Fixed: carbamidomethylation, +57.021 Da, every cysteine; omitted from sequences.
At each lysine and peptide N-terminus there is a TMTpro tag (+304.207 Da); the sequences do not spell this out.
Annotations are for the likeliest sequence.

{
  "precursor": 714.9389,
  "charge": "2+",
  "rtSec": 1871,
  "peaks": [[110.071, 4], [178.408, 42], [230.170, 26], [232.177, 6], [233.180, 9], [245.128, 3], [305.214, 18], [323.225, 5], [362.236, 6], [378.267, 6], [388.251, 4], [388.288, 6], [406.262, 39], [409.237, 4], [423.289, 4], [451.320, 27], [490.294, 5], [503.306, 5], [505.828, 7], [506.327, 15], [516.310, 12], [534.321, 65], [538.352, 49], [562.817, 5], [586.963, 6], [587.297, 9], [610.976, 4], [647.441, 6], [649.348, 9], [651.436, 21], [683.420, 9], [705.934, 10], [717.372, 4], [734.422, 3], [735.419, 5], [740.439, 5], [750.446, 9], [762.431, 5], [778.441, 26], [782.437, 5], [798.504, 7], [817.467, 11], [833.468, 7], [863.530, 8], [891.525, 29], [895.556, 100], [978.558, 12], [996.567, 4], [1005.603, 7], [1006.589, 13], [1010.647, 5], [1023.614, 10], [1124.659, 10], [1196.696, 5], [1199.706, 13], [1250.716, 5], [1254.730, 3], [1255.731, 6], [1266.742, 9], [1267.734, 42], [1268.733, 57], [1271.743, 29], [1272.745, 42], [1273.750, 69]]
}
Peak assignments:
mz,ion
451.320,y1
538.352,y2
651.436,y3
798.504,y4
895.556,y5
1023.614,y6
406.262,b1
534.321,b2
778.441,b4
891.525,b5
978.558,b6
1005.603,y6-H2O
1006.589,y6-NH3
503.306,y6-H2O++
516.310,b2-H2O
378.267,a1
506.327,a2
750.446,a4
863.530,a5
705.934,precursor-H2O++
245.128,internal PF
305.214,intact tag
Proposed peptide: TQPFISK
Estimated confidence: 99%
Modifications: only the fixed ones | Elemental formula: C54[13C]14H111N11[15N]4O17 | Calculated monoisotopic mass: 1427.8633 Da | Precursor error: -0.1 ppm | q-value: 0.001 | Protein's organism: Homo sapiens | Stretches of unproven order: none
Looks chimeric with: AASDIAM(ox)TELPPTHPIR (3+), giving b4 649.348, b5 762.431, y7 817.467, b6 833.468

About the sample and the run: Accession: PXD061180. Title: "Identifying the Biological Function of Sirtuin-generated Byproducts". The sample was sourced from Homo sapiens. Experimental condition: strain: HCT116; material: cell lysate; extract: soluble fraction after 48-58 °C heat gradient; multiplexed treatments: water control, O-acetyl-ADP-ribose, ADP-ribose, nicotinamide, NAD, AMP (1 mM each). The protein sample was treated with trypsin for digestion. Measured on Orbitrap Fusion Lumos (HCD).